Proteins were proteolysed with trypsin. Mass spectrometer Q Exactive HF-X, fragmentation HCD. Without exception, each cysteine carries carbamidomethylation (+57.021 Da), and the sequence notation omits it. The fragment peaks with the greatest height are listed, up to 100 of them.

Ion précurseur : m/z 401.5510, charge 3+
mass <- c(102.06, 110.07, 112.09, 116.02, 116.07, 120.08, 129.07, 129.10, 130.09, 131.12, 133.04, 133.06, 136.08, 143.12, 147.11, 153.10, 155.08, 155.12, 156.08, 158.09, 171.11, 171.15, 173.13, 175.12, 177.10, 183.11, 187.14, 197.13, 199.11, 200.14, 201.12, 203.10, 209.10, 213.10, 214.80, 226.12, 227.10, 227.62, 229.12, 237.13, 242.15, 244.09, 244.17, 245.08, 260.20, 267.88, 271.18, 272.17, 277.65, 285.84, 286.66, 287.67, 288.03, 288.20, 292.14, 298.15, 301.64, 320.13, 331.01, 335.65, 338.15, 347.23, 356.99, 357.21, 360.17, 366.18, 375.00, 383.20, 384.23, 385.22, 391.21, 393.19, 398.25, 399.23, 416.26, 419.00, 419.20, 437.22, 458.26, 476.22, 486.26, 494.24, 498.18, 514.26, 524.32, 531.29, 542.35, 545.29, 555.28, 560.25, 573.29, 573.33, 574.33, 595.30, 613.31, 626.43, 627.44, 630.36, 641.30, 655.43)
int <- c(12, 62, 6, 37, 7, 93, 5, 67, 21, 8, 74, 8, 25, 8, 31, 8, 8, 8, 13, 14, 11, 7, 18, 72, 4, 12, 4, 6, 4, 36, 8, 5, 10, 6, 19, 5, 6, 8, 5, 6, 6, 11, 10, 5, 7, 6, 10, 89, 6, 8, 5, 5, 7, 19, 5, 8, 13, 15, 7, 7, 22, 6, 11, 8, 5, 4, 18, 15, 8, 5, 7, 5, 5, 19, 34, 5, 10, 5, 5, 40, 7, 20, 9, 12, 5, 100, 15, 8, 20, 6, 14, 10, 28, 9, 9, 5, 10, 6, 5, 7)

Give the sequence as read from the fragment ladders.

For precursor m/z 401.5510 and charge 3+: neutral mass 1201.631 Da.

Beginning at water plus a proton (19.018), read the y ions from the C-terminus:
y1 175.12: +156.10 = R
y2 288.20: +113.08 = L/I
y3 416.26: +128.06 = Q
y4 531.29: +115.03 = D
y5 630.36: +99.07 = V
Subtract the last y ion from the whole peptide (MH+): 572.28 = residues not identified by this step

The b-ion series, read from the N-terminus, with a start of 1.007 (one proton):
b(n) 357.21: +356.20 = residues not identified by this step
b(n) 486.26: +129.05 = E
b(n) 573.29: +87.03 = S

So far the sequence reads [356.20]ESVDQLR, with masses in place of the unread parts. Read L as L or I.

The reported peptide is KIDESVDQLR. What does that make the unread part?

The gap of 356.20 is KID, calculated 356.206.
Its calculated mass is 1201.630 Da, and the precursor gives 1201.631.

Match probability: 0.99
Assigned peaks: y1 (175.12); y2 (288.20); y3 (416.26); y4 (531.29); y5 (630.36); b3 (357.21); b4 (486.26); b5 (573.29); y1-17 (158.09); y2-17 (271.18); y3-18 (398.25); y3-17 (399.23); y4-17 (514.26); b5-18 (555.28); a4 (458.26); a5 (545.29); Imm-E (102.06); Imm-R-17 (112.09)